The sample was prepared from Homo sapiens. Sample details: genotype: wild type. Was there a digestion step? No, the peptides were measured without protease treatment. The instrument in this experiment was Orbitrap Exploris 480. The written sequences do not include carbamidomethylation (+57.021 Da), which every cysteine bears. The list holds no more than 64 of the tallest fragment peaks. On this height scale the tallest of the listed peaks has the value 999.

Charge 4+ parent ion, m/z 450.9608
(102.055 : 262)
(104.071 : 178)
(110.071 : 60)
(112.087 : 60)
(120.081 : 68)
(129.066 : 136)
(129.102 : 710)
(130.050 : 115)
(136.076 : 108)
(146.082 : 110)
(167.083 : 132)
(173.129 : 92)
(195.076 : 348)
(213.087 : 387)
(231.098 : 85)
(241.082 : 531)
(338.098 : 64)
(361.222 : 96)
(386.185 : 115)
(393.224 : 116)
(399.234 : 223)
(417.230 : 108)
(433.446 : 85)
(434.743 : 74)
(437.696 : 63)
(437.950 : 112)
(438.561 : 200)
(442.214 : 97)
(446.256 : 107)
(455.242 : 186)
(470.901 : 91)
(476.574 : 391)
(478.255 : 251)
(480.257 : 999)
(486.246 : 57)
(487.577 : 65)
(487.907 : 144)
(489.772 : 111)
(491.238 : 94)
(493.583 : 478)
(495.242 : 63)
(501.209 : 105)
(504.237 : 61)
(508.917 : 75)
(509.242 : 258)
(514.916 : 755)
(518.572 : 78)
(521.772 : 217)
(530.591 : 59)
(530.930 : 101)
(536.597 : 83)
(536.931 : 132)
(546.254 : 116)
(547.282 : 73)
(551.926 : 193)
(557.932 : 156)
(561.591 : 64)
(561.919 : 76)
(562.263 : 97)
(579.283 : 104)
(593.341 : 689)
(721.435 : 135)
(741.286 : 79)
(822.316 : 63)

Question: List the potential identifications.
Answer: EEDNRDSSM[Oxidation]KLSFRA (99%)

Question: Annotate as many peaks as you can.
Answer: {"y4": 480.26, "y13^3+": 514.92, "y5": 593.34, "b2-H2O": 241.08, "y12^3+": 476.57, "a1": 102.06, "y8^2+": 478.26, "y9^2+": 521.77, "y11^3+": 438.56, "y14^3+": 557.93, "y6": 721.44, "y3": 393.22, "y9-CH4SO^2+": 489.77, "y8-CH4SO^2+": 446.26, "int. DNRD": 501.21, "y10^2+": 579.28, "y6^2+": 361.22, "a2": 231.10, "b6-H2O": 741.29, "y7^2+": 434.74, "y10-CH4SO^2+": 547.28, "Imm-F": 120.08, "Imm-R-NH3": 112.09}